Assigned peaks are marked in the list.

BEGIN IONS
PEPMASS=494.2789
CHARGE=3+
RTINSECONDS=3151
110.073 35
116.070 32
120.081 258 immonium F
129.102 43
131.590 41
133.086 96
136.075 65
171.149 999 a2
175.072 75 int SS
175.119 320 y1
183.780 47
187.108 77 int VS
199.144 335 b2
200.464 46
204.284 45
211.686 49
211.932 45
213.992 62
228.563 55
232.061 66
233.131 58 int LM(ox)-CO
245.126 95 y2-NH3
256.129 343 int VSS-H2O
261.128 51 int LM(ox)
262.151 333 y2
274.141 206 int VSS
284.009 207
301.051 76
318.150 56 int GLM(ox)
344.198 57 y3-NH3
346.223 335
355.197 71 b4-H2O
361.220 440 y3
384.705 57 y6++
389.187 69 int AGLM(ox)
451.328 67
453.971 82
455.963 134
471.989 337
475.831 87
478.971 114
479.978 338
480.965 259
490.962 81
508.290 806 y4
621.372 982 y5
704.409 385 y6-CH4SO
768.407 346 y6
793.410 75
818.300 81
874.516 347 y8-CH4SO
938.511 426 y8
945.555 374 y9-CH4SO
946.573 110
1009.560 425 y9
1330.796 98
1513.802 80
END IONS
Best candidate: VVSSVAGLM(ox)LFVSR
Estimated confidence: 99%
Other possibilities: n/a
Mods: oxidation on M9; Elemental formula: C66H113N17O19S; Precursor error: +2.0 ppm; Explained intensity: 71%; Bond coverage: 9 of 13; Source protein: Cas scaffolding protein family member 4 (CASS4, Q9NQ75); Stretches of unproven order: S3-V5, G7-L8

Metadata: The sample under study is from Homo sapiens. Protease used: trypsin. Precursors were fragmented using HCD.